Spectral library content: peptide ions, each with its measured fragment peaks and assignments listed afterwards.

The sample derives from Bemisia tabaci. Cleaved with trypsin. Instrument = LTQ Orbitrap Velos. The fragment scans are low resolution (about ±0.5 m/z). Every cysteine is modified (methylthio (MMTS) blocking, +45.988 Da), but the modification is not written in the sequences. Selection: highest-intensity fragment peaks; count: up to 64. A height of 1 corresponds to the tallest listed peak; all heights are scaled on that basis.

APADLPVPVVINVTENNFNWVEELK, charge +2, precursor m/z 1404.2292
468.4: 0.15 [b5] / 506.3: 0.16 / 518.3: 0.28 [y4] / 533.2: 0.22 / 605.4: 0.15 /
664.4: 0.37 [b7] / 665.4: 0.14 [b7 M+1] / 777.7: 0.18 / 803.4: 0.31 [y6] / 818.5: 0.17 /
860.5: 0.22 [b9] / 917.4: 0.22 [y7] / 959.5: 0.16 [b10] / 1064.4: 0.49 [y8] / 1072.5: 0.41 [b11] /
1074.5: 0.15 / 1162.3: 0.22 / 1170.7: 0.21 [y20^2+] / 1174.2: 0.13 / 1178.5: 0.23 [y9] /
1207.5: 0.15 / 1218.2: 0.15 [y21-H2O^2+] / 1227.2: 0.65 [y21^2+] / 1228.0: 0.34 / 1247.5: 0.14 /
1285.7: 0.28 [b13] / 1286.7: 0.17 [b13 M+1] / 1292.5: 0.33 [y10] / 1293.5: 0.13 [y10 M+1] / 1325.2: 0.17 /
1340.4: 0.13 / 1343.2: 0.24 / 1368.6: 0.26 [b14-H2O or y24^2+] / 1375.2: 0.28 / 1388.1: 0.14 /
1522.7: 0.97 [y12] / 1523.6: 0.90 [y12 M+1] / 1524.6: 0.38 / 1596.3: 0.17 / 1621.6: 0.27 [y13] /
1622.9: 0.26 / 1623.5: 0.18 / 1629.8: 0.15 [b16] / 1668.1: 0.14 / 1672.9: 0.14 /
1674.8: 0.31 / 1718.8: 0.17 [y14-NH3] / 1719.9: 0.17 [y14-NH3 M+1] / 1735.6: 1.00 [y14] / 1736.6: 0.68 [y14 M+1] /
1737.5: 0.37 / 1743.7: 0.18 [b17] / 1756.9: 0.17 / 1761.5: 0.13 / 1848.7: 0.87 [y15] /
1849.8: 0.83 [y15 M+1] / 1850.6: 0.27 / 1867.2: 0.22 / 1872.6: 0.26 / 1891.7: 0.14 /
1937.3: 0.28 / 1947.8: 0.77 [y16] / 1948.7: 0.63 [y16 M+1] / 1949.8: 0.29
Probability correct: 0.99

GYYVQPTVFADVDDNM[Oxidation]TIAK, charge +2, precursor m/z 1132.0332
339.5: 0.06 / 384.4: 0.10 / 483.3: 0.10 [b4] / 583.2: 0.04 [a5] / 611.3: 0.10 [b5] /
693.3: 0.06 [y6] / 708.4: 0.06 [b6] / 776.4: 0.04 / 809.4: 0.07 [b7] / 827.1: 0.11 [y15^2+] /
881.9: 0.17 [y16-H2O^2+] / 882.9: 0.04 / 890.4: 0.22 [b8-H2O] / 891.4: 0.10 / 908.4: 0.20 [b8] /
909.4: 0.05 [b8 M+1] / 923.3: 0.21 [y8] / 994.8: 0.06 / 998.5: 0.05 / 999.7: 0.04 /
1019.1: 0.14 / 1022.3: 0.13 [y9] / 1023.4: 0.08 [y9 M+1] / 1037.8: 0.04 / 1055.3: 0.12 [b9] /
1065.4: 0.04 / 1074.5: 0.08 / 1077.5: 0.05 / 1083.3: 0.10 / 1088.1: 0.08 /
1100.1: 0.13 / 1101.0: 0.04 / 1101.9: 0.05 / 1108.5: 0.06 [b10-H2O] / 1109.9: 0.04 /
1110.9: 0.04 / 1113.5: 0.08 / 1114.4: 0.09 / 1117.3: 0.04 / 1119.9: 0.05 /
1208.3: 0.15 [y11] / 1209.4: 0.15 / 1297.2: 0.07 / 1339.5: 0.04 / 1355.5: 0.68 [y12] /
1356.5: 0.29 [y12 M+1] / 1357.5: 0.15 / 1437.2: 0.05 / 1454.6: 0.10 [y13] / 1455.5: 0.04 /
1514.7: 0.09 / 1516.6: 0.04 / 1555.4: 0.07 / 1588.7: 0.05 / 1589.7: 0.07 /
1634.6: 0.07 [y15-H2O] / 1635.6: 0.09 [y15-NH3] / 1652.6: 1.00 [y15] / 1653.6: 0.71 [y15 M+1] / 1654.6: 0.32 /
1763.6: 0.10 [y16-NH3] / 1764.6: 0.06 [y16-NH3 M+1] / 1780.6: 0.06 [y16] / 1781.7: 0.09
Probability correct: 0.99

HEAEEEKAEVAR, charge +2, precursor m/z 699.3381
221.1: 0.04 / 249.2: 0.13 [b2-H2O] / 267.2: 0.21 [b2] / 315.4: 0.08 / 316.4: 0.06 /
320.4: 0.12 / 338.4: 0.04 / 345.5: 0.09 / 467.2: 0.10 [b4] / 474.3: 0.09 [y4] /
495.5: 0.04 / 496.3: 0.10 / 513.3: 0.09 / 514.3: 0.17 / 515.3: 0.06 /
545.2: 0.21 [y5] / 546.3: 0.05 [y5 M+1] / 566.4: 0.13 [y10^2+] / 570.3: 0.05 / 584.3: 0.19 /
585.5: 0.06 / 591.5: 0.05 / 596.2: 0.13 [b5] / 621.9: 0.29 [y11-H2O^2+] / 626.1: 0.05 /
630.9: 0.52 [y11^2+] / 635.1: 0.06 / 641.3: 0.05 / 655.1: 0.06 / 660.0: 0.18 /
662.2: 0.04 / 667.3: 0.06 / 669.0: 0.07 / 673.4: 0.26 [y6] / 674.4: 0.07 [y6 M+1] /
680.3: 0.22 / 681.5: 0.48 / 682.5: 0.09 / 690.2: 0.43 [p-H2O^2+] / 690.9: 0.22 /
725.3: 0.16 [b6] / 726.2: 0.04 [b6 M+1] / 802.4: 0.26 [y7] / 803.6: 0.08 / 822.7: 0.05 /
839.4: 0.09 / 840.1: 0.17 / 853.3: 0.08 [b7] / 882.9: 0.08 / 888.9: 0.22 /
924.3: 0.04 [b8] / 931.4: 0.30 [y8] / 932.4: 0.12 [y8 M+1] / 960.4: 0.07 / 1053.3: 0.12 [b9] /
1060.4: 0.26 [y9] / 1061.4: 0.12 [y9 M+1] / 1131.4: 1.00 [y10] / 1132.4: 0.45 [y10 M+1] / 1152.3: 0.04 [b10] /
1223.4: 0.05 [b11] / 1224.4: 0.04 [b11 M+1] / 1260.4: 0.15 [y11] / 1261.4: 0.08 [y11 M+1]
Probability correct: 0.99

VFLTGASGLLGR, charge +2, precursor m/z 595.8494
219.2: 0.12 [a2] / 232.2: 0.10 [y2] / 247.2: 0.20 [b2] / 315.5: 0.03 / 345.5: 0.10 /
360.5: 0.10 / 416.6: 0.03 / 443.4: 0.09 / 458.4: 0.06 [y4] / 461.4: 0.17 [b4] /
464.0: 0.10 / 472.9: 0.31 [y10^2+] / 489.5: 0.30 / 490.4: 0.03 / 500.4: 0.04 [b5-H2O] /
506.3: 0.03 / 510.9: 0.05 / 515.3: 0.32 [y5] / 516.3: 0.04 [y5 M+1] / 517.4: 0.14 /
518.4: 0.09 / 538.1: 0.04 / 539.1: 0.03 / 546.4: 0.11 [y11^2+] / 561.4: 0.05 /
569.2: 0.05 / 571.3: 0.18 [b6-H2O] / 572.3: 0.04 [b6-H2O M+1] / 574.5: 0.04 / 577.6: 0.12 /
578.3: 0.08 / 579.3: 0.03 / 582.3: 0.08 / 583.3: 0.05 / 584.2: 0.06 /
585.4: 0.05 / 586.9: 1.00 [p-H2O^2+] / 602.3: 0.28 [y6] / 603.3: 0.04 [y6 M+1] / 623.5: 0.10 /
635.9: 0.03 / 658.4: 0.11 [b7-H2O] / 659.5: 0.05 [b7-H2O M+1] / 673.4: 0.20 [y7] / 674.5: 0.04 [y7 M+1] /
676.3: 0.10 [b7] / 679.2: 0.07 / 730.4: 0.67 [y8] / 731.5: 0.08 [y8 M+1] / 733.4: 0.05 [b8] /
751.1: 0.06 / 756.5: 0.04 / 762.5: 0.16 / 763.4: 0.05 / 780.8: 0.04 /
828.4: 0.08 [b9-H2O] / 831.4: 0.68 [y9] / 832.4: 0.12 [y9 M+1] / 844.1: 0.06 / 846.3: 0.09 /
941.4: 0.03 [b10-H2O] / 944.5: 0.43 [y10] / 945.5: 0.12 [y10 M+1] / 959.4: 0.15 [b10]
Probability correct: 0.99